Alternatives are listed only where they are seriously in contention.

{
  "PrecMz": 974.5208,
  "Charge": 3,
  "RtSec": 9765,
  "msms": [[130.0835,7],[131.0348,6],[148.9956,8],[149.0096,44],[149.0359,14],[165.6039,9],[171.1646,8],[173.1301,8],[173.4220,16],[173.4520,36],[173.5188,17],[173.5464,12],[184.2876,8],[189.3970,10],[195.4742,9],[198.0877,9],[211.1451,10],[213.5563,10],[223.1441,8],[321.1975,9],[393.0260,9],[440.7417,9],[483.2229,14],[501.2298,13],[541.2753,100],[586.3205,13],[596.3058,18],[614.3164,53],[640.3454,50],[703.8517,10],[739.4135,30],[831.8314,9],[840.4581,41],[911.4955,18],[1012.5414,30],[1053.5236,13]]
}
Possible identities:
1) VGSAADIPINISETDLSLLTATVVPPS[Formyl]GR	very low
Measured neutral mass: 2920.541 Da
Peak identities:
mz,ion
541.2753,y5
640.3454,y6
739.4135,y7
840.4581,y8
911.4955,y9
1012.5414,y10
501.2298,b6
614.3164,b7
483.2229,b6-18
596.3058,b7-18
586.3205,a7
211.1451,internal-IP

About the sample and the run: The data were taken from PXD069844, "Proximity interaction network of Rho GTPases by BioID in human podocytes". organism=Homo sapiens. Experimental condition: material: immortalized podocytes, streptavidin pulldown. Peptides were generated by digestion with trypsin. Instrument: Orbitrap Fusion.